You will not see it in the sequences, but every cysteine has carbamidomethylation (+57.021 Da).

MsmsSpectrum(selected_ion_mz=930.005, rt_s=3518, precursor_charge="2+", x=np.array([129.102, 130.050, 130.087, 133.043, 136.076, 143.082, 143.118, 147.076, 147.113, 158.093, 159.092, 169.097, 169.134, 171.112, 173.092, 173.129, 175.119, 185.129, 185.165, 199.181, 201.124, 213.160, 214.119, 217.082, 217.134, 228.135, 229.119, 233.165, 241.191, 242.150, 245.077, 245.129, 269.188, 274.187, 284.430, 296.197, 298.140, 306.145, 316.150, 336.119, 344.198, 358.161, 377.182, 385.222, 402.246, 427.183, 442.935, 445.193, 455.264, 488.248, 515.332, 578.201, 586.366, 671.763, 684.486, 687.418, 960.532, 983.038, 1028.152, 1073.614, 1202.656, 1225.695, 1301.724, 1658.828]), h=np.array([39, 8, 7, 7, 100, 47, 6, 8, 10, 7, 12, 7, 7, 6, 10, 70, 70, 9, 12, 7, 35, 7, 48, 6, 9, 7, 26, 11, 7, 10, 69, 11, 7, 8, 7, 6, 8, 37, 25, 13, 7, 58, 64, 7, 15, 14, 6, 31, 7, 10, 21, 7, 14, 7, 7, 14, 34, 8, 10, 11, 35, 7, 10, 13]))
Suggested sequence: SIDELVEICLTALQVR (prob. 0.99)
Calculated monoisotopic mass: 1857.9870 Da
Explained intensity: 40%
Backbone bonds with an ion: 13 of 15
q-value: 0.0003
Precursor neutral mass: 1857.995 Da
Order taken from the database: S1-I2, C9-L10
Labelled peaks: y(1) at 175.119; y(2) at 274.187; y(3) at 402.246; y(4) at 515.332; y(5) at 586.366; y(6) at 687.418; y(8) at 960.532; y(9) at 1073.614; y(10) at 1202.656; y(11) at 1301.724; b(2) at 201.124; b(3) at 316.150; b(4) at 445.193; y(1)-NH3 at 158.093; y(3)-NH3 at 385.222; b(3)-H2O at 298.140; b(4)-H2O at 427.183; a(2) at 173.129; int(IDE) at 358.161; Imm-C(cam) at 133.043

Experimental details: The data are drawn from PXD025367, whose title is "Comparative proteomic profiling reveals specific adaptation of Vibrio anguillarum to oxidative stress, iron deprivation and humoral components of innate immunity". The sample comes from Vibrio anguillarum. Proteins were subjected to digestion with trypsin. The peptide ions were fragmented by HCD; the mass spectrometer was Q Exactive.